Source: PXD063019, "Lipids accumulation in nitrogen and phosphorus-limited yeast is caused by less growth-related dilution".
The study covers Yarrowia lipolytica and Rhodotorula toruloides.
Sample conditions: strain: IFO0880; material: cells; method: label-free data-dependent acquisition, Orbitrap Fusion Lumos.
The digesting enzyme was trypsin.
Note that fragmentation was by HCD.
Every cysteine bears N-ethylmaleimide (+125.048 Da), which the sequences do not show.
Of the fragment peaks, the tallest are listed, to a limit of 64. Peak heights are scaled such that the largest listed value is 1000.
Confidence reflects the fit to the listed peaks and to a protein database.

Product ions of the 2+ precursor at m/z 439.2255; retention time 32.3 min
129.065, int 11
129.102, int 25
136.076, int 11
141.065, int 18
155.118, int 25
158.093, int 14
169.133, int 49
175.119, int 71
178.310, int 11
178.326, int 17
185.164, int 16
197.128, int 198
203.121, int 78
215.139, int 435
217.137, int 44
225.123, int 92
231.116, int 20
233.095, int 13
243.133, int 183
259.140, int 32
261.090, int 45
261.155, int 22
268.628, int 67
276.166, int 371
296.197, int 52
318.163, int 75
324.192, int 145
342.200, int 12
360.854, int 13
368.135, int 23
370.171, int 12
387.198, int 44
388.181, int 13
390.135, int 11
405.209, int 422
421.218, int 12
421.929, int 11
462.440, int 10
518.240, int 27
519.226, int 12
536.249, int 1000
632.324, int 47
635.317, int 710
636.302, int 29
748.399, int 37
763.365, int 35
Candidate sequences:
1) ELVMETR, high, 99%
PTMs: none; Formula: C36H64N10O13S; Precursor error: -1.2 ppm; Backbone bonds with an ion: 6 of 6; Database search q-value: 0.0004; Order taken from the database: none
Interpreted peaks: 175.119 = y1, 276.166 = y2, 405.209 = y3, 536.249 = y4, 268.628 = y4++, 635.317 = y5, 318.163 = y5++, 748.399 = y6, 243.133 = b2, 342.200 = b3, 158.093 = y1-NH3, 259.140 = y2-NH3, 387.198 = y3-H2O, 388.181 = y3-NH3, 518.240 = y4-H2O, 519.226 = y4-NH3, 225.123 = b2-H2O, 324.192 = b3-H2O, 215.139 = a2, 203.121 = internal-VM-CO, 231.116 = internal-VM, 233.095 = internal-ME-CO, 261.090 = internal-ME